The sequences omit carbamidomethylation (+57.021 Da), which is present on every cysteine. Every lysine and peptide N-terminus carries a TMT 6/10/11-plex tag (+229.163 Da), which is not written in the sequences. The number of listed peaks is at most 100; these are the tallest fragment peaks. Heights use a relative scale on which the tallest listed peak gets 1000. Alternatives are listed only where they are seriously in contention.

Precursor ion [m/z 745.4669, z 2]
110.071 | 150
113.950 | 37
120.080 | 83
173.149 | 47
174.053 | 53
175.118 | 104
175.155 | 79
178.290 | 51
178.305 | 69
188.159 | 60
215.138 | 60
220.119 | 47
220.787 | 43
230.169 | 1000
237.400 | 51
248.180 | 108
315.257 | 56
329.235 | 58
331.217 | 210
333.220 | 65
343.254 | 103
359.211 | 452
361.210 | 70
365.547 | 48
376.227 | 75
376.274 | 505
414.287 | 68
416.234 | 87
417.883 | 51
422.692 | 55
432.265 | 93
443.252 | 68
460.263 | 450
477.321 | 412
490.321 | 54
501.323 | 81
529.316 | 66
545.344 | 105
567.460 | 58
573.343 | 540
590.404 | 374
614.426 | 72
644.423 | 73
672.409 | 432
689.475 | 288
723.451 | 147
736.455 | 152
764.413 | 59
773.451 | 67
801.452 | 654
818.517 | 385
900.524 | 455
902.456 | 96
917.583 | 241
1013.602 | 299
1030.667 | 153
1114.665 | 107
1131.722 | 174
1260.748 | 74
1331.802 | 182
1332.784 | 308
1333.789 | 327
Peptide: ETLVEVLTK (confidence 99%)
Modifications: only the fixed ones
Calculated monoisotopic mass: 1488.9169 Da
Precursor mass error: +1.6 ppm
Explained intensity: 69%
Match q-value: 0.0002
Protein's organism: Mus musculus
Measured neutral mass: 1488.919 Da
Residues whose order the peaks leave open: none
What each peak is: 376.27 is y1, 477.32 is y2, 590.40 is y3, 689.48 is y4, 818.52 is y5, 917.58 is y6, 1030.67 is y7, 1131.72 is y8, 359.21 is b1, 460.26 is b2, 573.34 is b3, 672.41 is b4, 801.45 is b5, 900.52 is b6, 1013.60 is b7, 1114.67 is b8, 331.22 is a1, 432.27 is a2, 545.34 is a3, 736.46 is p-H2O++, 215.14 is int(TL), 443.25 is int(TLVE), 230.17 is whole tag

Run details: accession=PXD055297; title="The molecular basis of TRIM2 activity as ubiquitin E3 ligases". The study covers Homo sapiens and Mus musculus. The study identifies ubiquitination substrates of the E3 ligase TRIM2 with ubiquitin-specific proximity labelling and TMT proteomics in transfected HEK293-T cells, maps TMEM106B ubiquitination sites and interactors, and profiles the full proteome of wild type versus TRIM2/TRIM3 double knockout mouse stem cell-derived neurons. Experimental condition: method: TMT isobaric labelling, high pH reversed-phase fractionation, nanoLC-MS/MS DDA; fraction: fraction 3. Proteolysis was carried out with trypsin. Fragmented using HCD.